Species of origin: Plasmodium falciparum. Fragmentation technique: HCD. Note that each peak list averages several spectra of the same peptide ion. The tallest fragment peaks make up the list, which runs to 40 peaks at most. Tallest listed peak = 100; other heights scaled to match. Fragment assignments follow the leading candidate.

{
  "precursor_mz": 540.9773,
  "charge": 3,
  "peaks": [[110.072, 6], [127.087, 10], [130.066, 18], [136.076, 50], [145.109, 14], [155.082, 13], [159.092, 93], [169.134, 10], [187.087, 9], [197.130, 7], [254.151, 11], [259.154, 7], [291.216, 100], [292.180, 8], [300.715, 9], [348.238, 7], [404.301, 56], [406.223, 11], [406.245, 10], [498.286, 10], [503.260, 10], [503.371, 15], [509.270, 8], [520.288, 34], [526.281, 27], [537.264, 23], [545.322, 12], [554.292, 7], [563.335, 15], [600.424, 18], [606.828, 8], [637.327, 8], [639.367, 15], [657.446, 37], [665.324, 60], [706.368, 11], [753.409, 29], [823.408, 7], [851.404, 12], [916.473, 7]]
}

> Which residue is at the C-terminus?
K = lysine.

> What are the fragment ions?
| m/z | ion |
|---|---|
| 127.087 | internal-GP-CO |
| 145.109 | tag ion |
| 155.082 | internal-GP |
| 159.092 | Imm-W |
| 169.134 | internal-PV-CO |
| 197.130 | internal-PV |
| 254.151 | internal-GPV |
| 259.154 | b1 |
| 291.216 | y1 |
| 300.715 | y4^2+ |
| 404.301 | y2 |
| 406.223 | b2 |
| 503.371 | y3 |
| 509.270 | a3 |
| 537.264 | b3 |
| 600.424 | y4 |
| 637.327 | a4 |
| 657.446 | y5 |
| 665.324 | b4 |
| 823.408 | a5 |
| 851.404 | b5 |

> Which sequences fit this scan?
[+144.1021]-NFMQWIGPVIK[+144.1021] [99%]

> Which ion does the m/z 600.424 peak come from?
The ion y4 gives the peak at m/z 600.424; it corresponds to the last 4 residues (PVIK), charge 1+.